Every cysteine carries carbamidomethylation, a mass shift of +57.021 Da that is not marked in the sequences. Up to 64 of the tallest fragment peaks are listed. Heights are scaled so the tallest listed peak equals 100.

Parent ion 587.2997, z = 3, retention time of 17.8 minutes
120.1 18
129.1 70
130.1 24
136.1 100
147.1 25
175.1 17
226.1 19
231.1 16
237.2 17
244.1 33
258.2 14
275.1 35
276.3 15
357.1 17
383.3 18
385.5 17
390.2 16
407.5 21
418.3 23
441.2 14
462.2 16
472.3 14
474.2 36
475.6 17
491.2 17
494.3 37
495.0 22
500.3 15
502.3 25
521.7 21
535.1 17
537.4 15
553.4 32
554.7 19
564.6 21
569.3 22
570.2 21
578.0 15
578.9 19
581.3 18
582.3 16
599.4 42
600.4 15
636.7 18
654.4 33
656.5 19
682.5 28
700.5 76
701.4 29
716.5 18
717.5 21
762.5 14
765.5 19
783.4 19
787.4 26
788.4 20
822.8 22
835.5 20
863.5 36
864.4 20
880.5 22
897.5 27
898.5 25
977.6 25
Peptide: VTRLETYNETYDKK (99%)
Theoretical neutral mass: 1758.8788 Da; Mass error: -0.9 ppm; Intensity explained: 44%; Bonds covered: 9 of 13; Observed mass: 1758.877 Da
Labelled peaks:
136.1	Imm-Y
700.5	b6
129.1	y1-H2O
599.4	b5
863.5	b7
275.1	y2
654.4	y5
553.4	y4
701.4	b6 13C
682.5	b6-H2O
897.5	y7
147.1	y1
977.6	b8
880.5	y7-NH3
864.4	b7 13C
765.5	y6-H2O
783.4	y6
390.2	y3
600.4	b5 13C
258.2	y2-NH3

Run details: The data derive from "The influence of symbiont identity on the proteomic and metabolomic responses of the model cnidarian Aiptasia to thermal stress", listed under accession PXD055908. Species of origin: Exaiptasia diaphana. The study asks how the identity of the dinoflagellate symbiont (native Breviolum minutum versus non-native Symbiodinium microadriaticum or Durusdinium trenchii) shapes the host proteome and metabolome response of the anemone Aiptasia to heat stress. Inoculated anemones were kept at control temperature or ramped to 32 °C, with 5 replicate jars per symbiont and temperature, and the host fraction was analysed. Conditions of this sample: material: host tissue fraction (symbionts removed). The digesting enzyme was trypsin. Data were collected with HCD fragmentation on Orbitrap Fusion Lumos. Fragments were measured at unit resolution, so match them within 0.5 m/z.